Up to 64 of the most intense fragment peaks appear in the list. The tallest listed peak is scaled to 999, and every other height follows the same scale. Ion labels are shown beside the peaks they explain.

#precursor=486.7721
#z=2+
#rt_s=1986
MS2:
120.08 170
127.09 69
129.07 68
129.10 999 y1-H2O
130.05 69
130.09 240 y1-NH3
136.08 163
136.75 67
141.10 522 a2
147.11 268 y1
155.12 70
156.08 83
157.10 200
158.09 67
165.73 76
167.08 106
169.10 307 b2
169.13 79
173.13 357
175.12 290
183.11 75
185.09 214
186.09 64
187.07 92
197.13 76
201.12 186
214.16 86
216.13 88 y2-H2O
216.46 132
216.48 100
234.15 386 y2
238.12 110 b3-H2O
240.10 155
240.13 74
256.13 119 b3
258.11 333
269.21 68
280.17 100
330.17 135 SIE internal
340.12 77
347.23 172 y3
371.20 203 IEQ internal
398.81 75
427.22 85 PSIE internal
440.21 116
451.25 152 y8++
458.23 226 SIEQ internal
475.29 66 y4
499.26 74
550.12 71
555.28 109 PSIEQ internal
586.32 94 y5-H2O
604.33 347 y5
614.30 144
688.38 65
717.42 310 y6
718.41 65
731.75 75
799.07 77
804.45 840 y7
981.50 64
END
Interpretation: APSIEQISK, 99%
Mass error: +0.9 ppm
Matched intensity: 56%
Backbone bonds with an ion: 8 of 8
Cleavage: one end was not made by the enzyme
Stretches of unproven order: none

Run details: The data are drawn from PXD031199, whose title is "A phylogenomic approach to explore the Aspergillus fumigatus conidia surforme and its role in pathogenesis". Experimental condition: material: conidial surface peptides (trypsin shaving); medium: potato dextrose agar. Protease: trypsin. Acquisition instrument: Q Exactive HF.